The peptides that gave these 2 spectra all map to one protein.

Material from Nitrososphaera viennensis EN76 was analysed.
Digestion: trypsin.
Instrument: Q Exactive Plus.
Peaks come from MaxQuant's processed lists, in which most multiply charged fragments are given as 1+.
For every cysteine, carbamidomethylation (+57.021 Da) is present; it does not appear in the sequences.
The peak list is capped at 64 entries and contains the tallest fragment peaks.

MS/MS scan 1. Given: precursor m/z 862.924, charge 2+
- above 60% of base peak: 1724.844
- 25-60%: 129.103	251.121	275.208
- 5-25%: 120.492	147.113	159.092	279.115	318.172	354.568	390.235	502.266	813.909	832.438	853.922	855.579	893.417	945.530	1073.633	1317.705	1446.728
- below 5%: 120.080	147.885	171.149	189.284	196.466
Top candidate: MFEDEKLAEELDKK - almost certain, 99%
Matched peaks:
1724.844  precursor
129.103  y1-H2O
251.121  a2
275.208  y2
945.530  y8
853.922  precursor-H2O++
893.417  b7
147.113  y1
1446.728  y12
832.438  y7
1073.633  y9
1317.705  y11
279.115  b2
390.235  y3
120.080  immonium F

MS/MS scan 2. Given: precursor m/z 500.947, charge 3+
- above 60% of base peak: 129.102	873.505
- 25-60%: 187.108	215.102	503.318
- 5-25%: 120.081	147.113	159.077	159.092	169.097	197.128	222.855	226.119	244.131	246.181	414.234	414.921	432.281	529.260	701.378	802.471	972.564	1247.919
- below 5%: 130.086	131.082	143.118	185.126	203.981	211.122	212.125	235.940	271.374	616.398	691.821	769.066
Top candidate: VDADKVAGELASVVK - almost certain, 99%
Matched peaks:
129.102  y1-H2O
873.505  y9
187.108  a2
503.318  y5
215.102  b2
147.113  y1
414.234  int(ADKV)
432.281  y4
701.378  y14++
972.564  y10
246.181  y2
529.260  b5
159.077  int(AS)
802.471  y8
185.126  int(LA)
616.398  y6
131.082  int(AS-CO)
130.086  y1-NH3

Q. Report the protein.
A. Uncharacterized protein (NVIE_000160, A0A060HEY9).

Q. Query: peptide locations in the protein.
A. MFEDEKLAEELDKK (173-186), VDADKVAGELASVVK (267-281).

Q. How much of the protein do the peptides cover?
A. The covered part amounts to 29 of 287 residues (10%).